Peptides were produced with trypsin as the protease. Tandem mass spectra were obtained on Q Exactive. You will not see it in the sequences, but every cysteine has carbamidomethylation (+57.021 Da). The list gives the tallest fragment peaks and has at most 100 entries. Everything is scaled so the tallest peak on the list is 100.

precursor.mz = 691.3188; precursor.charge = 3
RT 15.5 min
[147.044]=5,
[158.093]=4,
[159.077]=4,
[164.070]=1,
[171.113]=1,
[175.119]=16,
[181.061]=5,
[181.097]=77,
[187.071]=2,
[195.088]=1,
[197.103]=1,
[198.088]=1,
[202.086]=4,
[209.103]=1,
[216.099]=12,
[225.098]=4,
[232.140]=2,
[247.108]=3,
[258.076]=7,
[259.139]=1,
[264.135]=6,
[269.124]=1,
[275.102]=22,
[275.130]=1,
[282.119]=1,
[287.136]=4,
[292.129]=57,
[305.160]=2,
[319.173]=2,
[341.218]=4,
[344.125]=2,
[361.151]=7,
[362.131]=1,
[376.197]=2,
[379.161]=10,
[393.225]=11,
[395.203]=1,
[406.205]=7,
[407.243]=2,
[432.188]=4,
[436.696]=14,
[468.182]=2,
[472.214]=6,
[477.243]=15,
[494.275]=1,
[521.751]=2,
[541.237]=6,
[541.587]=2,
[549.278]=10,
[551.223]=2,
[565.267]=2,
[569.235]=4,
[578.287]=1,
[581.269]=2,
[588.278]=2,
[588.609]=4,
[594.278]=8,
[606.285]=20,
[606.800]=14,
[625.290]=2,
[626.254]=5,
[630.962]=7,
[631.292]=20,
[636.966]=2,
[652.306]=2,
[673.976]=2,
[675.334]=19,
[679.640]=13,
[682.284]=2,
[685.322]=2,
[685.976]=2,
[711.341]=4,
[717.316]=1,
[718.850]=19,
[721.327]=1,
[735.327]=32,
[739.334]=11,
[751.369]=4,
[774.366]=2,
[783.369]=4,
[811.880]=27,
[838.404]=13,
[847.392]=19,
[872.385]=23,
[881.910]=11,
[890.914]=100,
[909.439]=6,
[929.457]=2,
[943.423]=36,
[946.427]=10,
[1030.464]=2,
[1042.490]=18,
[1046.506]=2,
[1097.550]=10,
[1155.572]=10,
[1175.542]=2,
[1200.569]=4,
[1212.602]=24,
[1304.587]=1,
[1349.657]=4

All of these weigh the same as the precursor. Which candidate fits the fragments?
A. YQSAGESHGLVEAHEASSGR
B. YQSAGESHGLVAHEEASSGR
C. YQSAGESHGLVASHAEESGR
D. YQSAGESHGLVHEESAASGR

Answer B: YQSAGESHGLVAHEEASSGR. Matched b and y ions: 25 for A, 29 for B, 25 for C and 22 for D.

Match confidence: 99%
Marked peaks:
- 158.09: y1-NH3
- 159.08: int(SA)
- 171.11: int(GL)
- 175.12: y1
- 187.07: int(GE)
- 195.09: int(HG)
- 197.10: int(SH-CO)
- 198.09: int(QS-H2O)
- 209.10: int(AH)
- 216.10: int(QS)
- 225.10: int(SH)
- 232.14: y2
- 264.14: a2
- 269.12: int(QSA-H2O)
- 275.10: b2-NH3
- 282.12: int(SHG)
- 287.14: int(QSA)
- 292.13: b2
- 319.17: y3
- 341.22: int(GLVA)
- 361.15: b3-H2O
- 362.13: b3-NH3
- 379.16: b3
- 395.20: int(SHGL)
- 406.21: y4
- 407.24: int(HGLV)
- 432.19: b4-H2O
- 436.70: y8^2
- 472.21: y9^2
- 477.24: y5
- 521.75: y10^2
- 565.27: b11^2
- 578.29: y11^2
- 588.28: y6-H2O
- 594.28: y18^3
- 606.29: y6
- 606.80: y12^2
- 636.97: y19^3
- 675.33: y13^2
- 685.32: p-H2O^3
- 717.32: y7-H2O
- 718.85: y14^2
- 735.33: y7
- 774.37: y15-H2O^2
- 783.37: y15^2
- 811.88: y16^2
- 847.39: y17^2
- 872.39: y8
- 881.91: y18-H2O^2
- 890.91: y18^2
- 943.42: y9
- 946.43: y19-NH3^2
- 1030.46: b10
- 1042.49: y10
- 1155.57: y11
- 1200.57: b12
- 1212.60: y12
- 1349.66: y13